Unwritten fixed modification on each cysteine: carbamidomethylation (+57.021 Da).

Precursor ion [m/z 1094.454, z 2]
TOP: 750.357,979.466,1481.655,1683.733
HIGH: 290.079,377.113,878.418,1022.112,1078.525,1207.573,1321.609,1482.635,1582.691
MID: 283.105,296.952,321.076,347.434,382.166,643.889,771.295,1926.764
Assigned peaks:
y6: 750.36
y7: 878.42
y8: 979.47
y9: 1078.53
y10: 1207.57
y11: 1321.61
y12: 1481.66
y13: 1582.69
y14: 1683.73
b2: 290.08
b3: 377.11
Proposed peptides:
* CESQTTCNEVTQSSCIQR 0.99
Formula: C82H138N28O36S3
Calculated monoisotopic mass: 2186.8991 Da
Matched intensity: 73%
Bond coverage: 11 of 17
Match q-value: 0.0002
Protein match: Isoform 6 of Ankyrin-2 (Ank2, Q8C8R3-6)
Species: Mus musculus

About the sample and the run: The specimen is from Mus musculus. Recorded for this sample: material: whole brain lysate immunoprecipitate; treatment: control IgG IP; extract: gel plug in-gel tryptic digest. The protease used was trypsin. Fragmentation by HCD; spectra measured on Q Exactive Plus.